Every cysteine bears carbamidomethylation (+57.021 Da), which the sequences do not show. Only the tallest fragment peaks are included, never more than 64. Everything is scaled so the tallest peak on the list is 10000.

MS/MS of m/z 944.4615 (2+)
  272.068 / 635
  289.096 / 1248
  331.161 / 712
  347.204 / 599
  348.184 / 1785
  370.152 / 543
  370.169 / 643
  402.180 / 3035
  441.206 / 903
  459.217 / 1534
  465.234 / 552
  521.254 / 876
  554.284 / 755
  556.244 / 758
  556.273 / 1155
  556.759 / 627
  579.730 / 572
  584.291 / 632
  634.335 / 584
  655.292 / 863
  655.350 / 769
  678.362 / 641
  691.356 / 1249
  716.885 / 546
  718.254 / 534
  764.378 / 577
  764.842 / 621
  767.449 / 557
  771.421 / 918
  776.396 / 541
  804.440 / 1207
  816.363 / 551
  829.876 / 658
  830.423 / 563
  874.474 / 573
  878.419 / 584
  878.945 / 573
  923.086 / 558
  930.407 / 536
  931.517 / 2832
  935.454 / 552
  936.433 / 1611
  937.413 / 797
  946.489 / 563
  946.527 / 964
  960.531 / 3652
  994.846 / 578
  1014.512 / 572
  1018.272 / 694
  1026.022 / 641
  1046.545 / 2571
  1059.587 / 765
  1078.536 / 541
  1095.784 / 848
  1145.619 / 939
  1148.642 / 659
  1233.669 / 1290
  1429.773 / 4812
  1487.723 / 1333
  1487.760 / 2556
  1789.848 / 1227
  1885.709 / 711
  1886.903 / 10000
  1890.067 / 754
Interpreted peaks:
272.068: b2-NH3
289.096: b2
402.180: b3
931.517: y9
935.454: p-H2O++
1046.545: y10
1145.619: y11
Plausible peptides:
1. CQLPEDVDPTSVTSALR, probability 90%
Elemental formula: C78H130N22O30S; Monoisotopic mass: 1886.9044 Da; Precursor error: +2.1 ppm; Cleavages seen: 5 of 16; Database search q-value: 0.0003; Protein match: Heat shock protein beta-7 (Hspb7, P35385); Position in protein: 125-141; Measured neutral mass: 1886.908 Da

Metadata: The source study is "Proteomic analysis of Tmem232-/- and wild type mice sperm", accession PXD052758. The sample comes from Mus musculus. Experimental condition: material: sperm from caudal epididymis; time: 8 weeks old; multiplexed genotypes: Tmem232 knockout and wild type. The sample was digested using trypsin. Spectra were acquired on timsTOF Pro. Fragment m/z values are singly charged equivalents where a charge could be assigned, and as recorded otherwise.